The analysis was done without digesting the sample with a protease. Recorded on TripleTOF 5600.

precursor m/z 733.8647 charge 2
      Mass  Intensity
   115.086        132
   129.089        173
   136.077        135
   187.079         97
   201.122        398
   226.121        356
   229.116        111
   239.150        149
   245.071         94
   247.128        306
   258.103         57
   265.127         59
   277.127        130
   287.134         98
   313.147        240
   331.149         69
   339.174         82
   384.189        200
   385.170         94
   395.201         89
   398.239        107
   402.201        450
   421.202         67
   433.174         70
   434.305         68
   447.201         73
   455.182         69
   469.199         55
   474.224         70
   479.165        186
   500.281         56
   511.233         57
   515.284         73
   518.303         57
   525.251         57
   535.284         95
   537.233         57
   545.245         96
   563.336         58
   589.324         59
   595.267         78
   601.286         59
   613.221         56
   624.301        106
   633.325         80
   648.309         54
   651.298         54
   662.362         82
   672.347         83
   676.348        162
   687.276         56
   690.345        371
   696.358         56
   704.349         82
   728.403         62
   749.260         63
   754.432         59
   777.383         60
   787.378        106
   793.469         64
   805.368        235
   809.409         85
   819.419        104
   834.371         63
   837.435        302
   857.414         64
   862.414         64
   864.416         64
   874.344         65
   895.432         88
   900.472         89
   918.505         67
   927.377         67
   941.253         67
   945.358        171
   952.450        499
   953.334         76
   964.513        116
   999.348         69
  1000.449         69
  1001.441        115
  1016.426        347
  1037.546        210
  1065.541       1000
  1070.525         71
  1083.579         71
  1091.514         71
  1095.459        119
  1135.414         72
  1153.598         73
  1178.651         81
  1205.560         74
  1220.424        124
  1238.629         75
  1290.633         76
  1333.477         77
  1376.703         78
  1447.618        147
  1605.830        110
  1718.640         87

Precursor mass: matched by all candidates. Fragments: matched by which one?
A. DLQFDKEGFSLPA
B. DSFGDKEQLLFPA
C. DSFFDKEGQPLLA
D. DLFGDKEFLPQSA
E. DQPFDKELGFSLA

(D)
Counting the matched b and y ions gives 3 for A, 1 for B, 1 for C, 11 for D and 1 for E.

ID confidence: confident
Peak labels:
402.201 → y4
515.284 → y5
662.362 → y6
1091.514 → y10
1238.629 → y11
229.116 → b2
676.348 → b6
805.368 → b7
952.450 → b8
1065.541 → b9
1290.633 → b11
287.134 → y3-H2O
384.189 → y4-H2O
385.170 → y4-NH3
787.378 → b7-H2O
201.122 → a2
777.383 → a7
1037.546 → a9
313.147 → PQS internal
518.303 → KEFL internal